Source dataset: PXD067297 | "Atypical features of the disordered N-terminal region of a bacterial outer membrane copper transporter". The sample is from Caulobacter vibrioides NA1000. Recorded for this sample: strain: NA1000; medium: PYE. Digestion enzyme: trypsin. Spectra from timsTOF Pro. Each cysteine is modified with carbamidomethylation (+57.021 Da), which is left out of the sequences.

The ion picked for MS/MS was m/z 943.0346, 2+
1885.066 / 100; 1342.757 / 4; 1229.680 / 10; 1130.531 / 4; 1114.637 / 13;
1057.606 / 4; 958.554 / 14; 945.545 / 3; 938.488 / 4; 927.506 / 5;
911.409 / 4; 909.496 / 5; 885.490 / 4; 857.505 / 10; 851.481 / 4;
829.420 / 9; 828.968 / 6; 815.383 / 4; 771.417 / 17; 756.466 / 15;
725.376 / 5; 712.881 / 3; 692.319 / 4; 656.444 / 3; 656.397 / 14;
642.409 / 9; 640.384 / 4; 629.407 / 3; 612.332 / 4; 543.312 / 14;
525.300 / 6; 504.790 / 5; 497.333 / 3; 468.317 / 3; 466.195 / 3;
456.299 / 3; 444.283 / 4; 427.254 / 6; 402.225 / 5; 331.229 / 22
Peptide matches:
* LASTGLIDGVTTNPTLIAK: 99%
Chemical formula: C83H145N21O28
Theoretical neutral mass: 1884.0568 Da
Bond coverage: 9 of 18
Taxon: Caulobacter vibrioides
Termini: one end was not made by the enzyme
Identified fragments: 331.229 [y3]; 525.300 [b6-H2O]; 543.312 [b6]; 642.409 [y6]; 656.397 [b7]; 756.466 [y7]; 771.417 [b8]; 857.505 [y8]; 909.496 [b10-H2O]; 927.506 [b10]; 958.554 [y9]; 1057.606 [y10]; 1114.637 [y11]; 1229.680 [y12]; 1342.757 [y13]; 1885.066 [prec]